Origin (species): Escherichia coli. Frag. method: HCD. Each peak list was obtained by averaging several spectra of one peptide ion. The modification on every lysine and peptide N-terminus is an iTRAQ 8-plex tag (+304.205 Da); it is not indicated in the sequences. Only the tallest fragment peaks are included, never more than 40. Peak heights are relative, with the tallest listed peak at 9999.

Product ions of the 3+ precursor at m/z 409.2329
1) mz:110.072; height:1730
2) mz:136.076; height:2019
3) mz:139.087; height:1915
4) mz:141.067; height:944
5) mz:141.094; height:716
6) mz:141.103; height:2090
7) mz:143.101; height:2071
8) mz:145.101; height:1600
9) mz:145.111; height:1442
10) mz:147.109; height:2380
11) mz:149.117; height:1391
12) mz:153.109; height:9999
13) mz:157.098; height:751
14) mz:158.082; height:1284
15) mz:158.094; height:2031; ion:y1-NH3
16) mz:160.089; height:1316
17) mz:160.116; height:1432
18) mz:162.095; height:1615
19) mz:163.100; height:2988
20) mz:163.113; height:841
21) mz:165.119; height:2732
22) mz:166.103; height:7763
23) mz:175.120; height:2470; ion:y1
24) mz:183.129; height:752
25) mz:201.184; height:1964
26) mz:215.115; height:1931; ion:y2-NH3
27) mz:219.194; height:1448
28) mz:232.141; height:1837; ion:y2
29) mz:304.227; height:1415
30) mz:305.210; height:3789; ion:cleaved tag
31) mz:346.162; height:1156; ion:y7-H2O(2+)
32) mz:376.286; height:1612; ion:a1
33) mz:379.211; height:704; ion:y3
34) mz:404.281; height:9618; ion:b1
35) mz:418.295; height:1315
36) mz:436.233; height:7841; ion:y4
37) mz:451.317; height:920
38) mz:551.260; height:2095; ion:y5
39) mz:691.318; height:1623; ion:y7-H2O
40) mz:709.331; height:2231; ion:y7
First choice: VLGTDGFGR (very high)
PTMs: only the fixed ones
Explained intensity: 41%
Backbone bonds with an ion: 7 of 8
Source protein: Pyruvate dehydrogenase E1 component (aceE, P0AFG8)